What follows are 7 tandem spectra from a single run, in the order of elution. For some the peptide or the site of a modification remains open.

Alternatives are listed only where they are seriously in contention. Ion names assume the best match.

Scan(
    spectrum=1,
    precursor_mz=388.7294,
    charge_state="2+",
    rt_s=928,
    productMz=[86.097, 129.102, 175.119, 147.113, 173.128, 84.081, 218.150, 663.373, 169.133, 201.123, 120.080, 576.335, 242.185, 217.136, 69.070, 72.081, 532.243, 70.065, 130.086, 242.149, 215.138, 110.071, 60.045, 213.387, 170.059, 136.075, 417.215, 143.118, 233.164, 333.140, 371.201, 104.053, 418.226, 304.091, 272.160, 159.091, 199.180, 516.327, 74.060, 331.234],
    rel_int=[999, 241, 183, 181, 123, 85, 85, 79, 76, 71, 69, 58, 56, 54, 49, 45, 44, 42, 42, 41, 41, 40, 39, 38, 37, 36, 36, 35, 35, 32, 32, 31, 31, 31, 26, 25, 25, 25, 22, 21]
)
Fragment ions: 147.11 y1+, 218.15 y2+, 331.23 y3+, 576.34 y6+, 663.37 y7+, 201.12 b2+, 129.10 y1-H2O+, 130.09 y1-NH3+, 173.13 a2+, 272.16 int(SAI), 333.14 int(SSSA), 60.05 immonium S, 84.08 immonium K-NH3, 86.10 immonium L/I
ID: ISSSAIAK
Confidence: moderate, 75%

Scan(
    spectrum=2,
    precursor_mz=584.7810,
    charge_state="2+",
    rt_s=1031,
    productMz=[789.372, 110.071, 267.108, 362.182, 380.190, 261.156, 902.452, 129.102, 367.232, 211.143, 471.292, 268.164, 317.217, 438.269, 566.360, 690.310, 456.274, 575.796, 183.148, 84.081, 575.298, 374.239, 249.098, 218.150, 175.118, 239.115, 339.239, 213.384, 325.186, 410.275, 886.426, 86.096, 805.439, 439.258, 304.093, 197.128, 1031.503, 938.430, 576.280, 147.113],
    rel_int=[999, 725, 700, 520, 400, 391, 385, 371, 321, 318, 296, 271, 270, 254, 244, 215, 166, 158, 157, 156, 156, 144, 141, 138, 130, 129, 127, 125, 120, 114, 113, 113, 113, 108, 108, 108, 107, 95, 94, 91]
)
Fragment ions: 175.12 y1+, 789.37 y7+, 902.45 y8+, 1031.50 y9+, 267.11 b2+, 380.19 b3+, 249.10 b2-H2O+, 362.18 b3-H2O+, 239.12 a2+, 183.15 int(IP-CO), 211.14 int(IP), 86.10 immonium L/I, 110.07 immonium H
ID: HEIPEETTGR
Confidence: moderate, 70%

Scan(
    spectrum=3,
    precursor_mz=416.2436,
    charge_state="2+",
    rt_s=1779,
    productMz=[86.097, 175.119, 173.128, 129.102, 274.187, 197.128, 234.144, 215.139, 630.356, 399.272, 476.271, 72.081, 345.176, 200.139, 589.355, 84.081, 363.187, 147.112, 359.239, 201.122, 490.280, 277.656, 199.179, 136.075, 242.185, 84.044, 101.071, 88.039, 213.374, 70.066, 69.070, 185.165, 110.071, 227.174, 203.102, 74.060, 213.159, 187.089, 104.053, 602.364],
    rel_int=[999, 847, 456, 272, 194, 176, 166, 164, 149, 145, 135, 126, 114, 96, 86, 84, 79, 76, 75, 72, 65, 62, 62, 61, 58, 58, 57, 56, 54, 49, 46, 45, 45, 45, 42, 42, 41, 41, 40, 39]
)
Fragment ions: 147.11 y1+, 234.14 y2+, 363.19 y3+, 476.27 y4+, 589.36 y5+, 129.10 y1-H2O+, 345.18 y3-H2O+, 215.14 a2+, 84.04 immonium E-H2O, 84.08 immonium K-NH3, 86.10 immonium L/I
ID: EIIIESK
Confidence: strong, 95%
Elemental formula: C37H66N8O13
Monoisotopic mass: 830.4749 Da
Matched intensity: 40%
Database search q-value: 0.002

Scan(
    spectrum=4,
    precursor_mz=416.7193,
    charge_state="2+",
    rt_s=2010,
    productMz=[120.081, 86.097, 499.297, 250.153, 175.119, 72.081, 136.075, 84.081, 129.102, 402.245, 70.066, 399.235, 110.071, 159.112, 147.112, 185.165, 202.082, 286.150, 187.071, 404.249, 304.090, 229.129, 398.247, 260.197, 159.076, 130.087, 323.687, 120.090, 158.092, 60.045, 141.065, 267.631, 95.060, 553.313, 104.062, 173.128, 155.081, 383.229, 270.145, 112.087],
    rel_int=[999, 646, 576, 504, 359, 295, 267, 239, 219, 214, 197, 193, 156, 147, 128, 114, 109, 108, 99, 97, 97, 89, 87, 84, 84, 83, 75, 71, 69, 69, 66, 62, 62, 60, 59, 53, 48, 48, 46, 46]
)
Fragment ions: 175.12 y1+, 402.25 y4+, 499.30 y5+, 250.15 y5++, 323.69 y6++, 187.07 b2+, 158.09 y1-NH3+, 229.13 y2-NH3+, 159.08 a2+, 155.08 int(PG), 70.07 immonium P, 72.08 immonium V, 112.09 immonium R-NH3, 120.08 immonium F
ID: ADFPGVAR
Confidence: moderate, 70%

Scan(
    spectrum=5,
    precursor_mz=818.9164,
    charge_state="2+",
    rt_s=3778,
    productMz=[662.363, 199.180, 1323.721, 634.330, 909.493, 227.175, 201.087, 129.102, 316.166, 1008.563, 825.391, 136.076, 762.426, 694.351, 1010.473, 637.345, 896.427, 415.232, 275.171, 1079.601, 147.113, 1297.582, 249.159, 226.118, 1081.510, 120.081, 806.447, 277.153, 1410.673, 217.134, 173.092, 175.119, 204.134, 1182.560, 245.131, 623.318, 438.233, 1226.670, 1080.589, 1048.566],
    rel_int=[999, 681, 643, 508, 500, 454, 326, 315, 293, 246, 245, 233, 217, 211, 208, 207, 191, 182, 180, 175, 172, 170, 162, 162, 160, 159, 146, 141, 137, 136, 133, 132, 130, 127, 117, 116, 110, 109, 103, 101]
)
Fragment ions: no ion series assigned
ID: no reliable match

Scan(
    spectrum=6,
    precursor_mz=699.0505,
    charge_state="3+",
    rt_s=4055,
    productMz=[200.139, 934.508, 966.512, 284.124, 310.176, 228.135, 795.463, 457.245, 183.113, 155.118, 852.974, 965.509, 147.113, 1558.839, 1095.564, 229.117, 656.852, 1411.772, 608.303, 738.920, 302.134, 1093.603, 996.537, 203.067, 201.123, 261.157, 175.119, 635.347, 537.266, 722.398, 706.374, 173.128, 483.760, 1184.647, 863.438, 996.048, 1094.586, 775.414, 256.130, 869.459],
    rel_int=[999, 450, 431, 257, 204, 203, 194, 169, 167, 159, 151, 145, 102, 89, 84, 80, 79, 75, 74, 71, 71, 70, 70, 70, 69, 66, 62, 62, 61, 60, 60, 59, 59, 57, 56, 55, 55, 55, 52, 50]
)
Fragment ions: no ion series assigned
ID: no confident match

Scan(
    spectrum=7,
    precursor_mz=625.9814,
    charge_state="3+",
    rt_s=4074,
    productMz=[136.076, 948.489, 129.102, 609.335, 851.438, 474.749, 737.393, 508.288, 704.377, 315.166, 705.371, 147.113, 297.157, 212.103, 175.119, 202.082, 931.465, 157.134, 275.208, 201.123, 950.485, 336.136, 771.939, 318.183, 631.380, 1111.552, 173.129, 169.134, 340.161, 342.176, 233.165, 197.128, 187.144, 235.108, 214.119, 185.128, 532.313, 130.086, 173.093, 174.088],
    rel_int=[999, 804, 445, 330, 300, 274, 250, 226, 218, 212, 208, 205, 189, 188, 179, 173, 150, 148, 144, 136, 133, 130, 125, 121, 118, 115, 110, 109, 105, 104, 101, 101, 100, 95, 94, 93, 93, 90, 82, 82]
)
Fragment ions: no ion series assigned
ID: no confident match

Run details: The sample was prepared from Maribacter sp. MAR_2009_72. Recorded for this sample: strain: MAR_2009_72 (DSM 29384); material: cells; medium: HaHa_100V with 0.3 g/L casamino acids; treatment: galactose; dose: 2 g/L; time: harvest at OD600 0.25. Peptides were generated by digestion with trypsin. These are HCD spectra acquired on Q Exactive HF.